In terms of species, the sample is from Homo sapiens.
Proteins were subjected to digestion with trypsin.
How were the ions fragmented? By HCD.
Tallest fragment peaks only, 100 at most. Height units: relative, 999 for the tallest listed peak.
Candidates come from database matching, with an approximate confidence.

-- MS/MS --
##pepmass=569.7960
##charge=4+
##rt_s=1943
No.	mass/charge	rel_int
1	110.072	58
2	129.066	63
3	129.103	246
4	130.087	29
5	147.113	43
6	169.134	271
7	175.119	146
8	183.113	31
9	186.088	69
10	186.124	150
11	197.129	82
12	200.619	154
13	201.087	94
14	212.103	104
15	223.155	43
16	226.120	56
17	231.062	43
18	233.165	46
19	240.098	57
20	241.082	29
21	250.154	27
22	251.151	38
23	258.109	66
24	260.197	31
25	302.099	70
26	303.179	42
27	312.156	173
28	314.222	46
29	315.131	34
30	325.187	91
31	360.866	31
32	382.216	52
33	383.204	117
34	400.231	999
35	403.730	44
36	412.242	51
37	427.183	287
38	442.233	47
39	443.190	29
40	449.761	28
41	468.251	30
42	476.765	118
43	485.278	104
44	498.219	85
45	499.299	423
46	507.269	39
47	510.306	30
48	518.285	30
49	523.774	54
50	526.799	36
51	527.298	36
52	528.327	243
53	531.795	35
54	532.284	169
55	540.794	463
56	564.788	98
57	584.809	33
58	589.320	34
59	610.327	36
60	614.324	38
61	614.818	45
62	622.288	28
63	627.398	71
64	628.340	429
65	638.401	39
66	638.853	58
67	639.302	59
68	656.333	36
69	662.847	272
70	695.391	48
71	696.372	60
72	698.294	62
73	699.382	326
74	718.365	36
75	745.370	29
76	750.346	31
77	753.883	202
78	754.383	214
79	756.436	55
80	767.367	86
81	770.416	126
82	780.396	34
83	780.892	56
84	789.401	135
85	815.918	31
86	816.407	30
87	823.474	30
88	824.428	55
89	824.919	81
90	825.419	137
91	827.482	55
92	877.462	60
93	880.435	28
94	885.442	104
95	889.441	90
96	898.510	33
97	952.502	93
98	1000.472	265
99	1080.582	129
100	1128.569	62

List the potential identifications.
KGKPNIGQEQPVDDAAEVPQR, 0.99

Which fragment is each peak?
PV-CO internal (169.134) | y1 (175.119) | GQ internal (186.088) | b2 (186.124) | PV internal (197.129) | y3(2+) (200.619) | AE internal (201.087) | PN internal (212.103) | QP internal (226.120) | DD internal (231.062) | QE-H2O internal (240.098) | y4(2+) (250.154) | QE internal (258.109) | DDA internal (302.099) | y2 (303.179) | PVD internal (312.156) | b3 (314.222) | GQE internal (315.131) | PNI internal (325.187) | b10(3+) (360.866) | y3-NH3 (383.204) | y3 (400.231) | b8-NH3(2+) (403.730) | b8(2+) (412.242) | PVDD internal (427.183) | GQEQ internal (443.190) | b9-NH3(2+) (468.251) | b9(2+) (476.765) | PVDDA internal (498.219) | y4 (499.299) | b10-NH3(2+) (532.284) | b10(2+) (540.794) | b11(2+) (589.320) | y5-H2O (610.327) | y5 (628.340) | b6 (638.401) | b12(2+) (638.853) | b13(2+) (696.372) | y6 (699.382) | b14-NH3(2+) (745.370) | b14(2+) (753.883) | b14(2+) iso1 (754.383) | y7 (770.416) | b15-H2O(2+) (780.396) | b15-NH3(2+) (780.892) | b15(2+) (789.401) | b16-H2O(2+) (815.918) | b16-NH3(2+) (816.407) | b8 (823.474) | b16(2+) (824.919) | b16(2+) iso1 (825.419) | b17-H2O(2+) (880.435) | y8 (885.442) | b17(2+) (889.441) | y9 (1000.472) | b10 (1080.582)

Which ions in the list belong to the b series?
b2, b3, b6, b8, b9, b10, b11, b12, b13, b14, b15, b16 and b17.

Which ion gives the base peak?
The m/z 400.231 peak is y3, meaning the last 3 residues (PQR), charge 1+.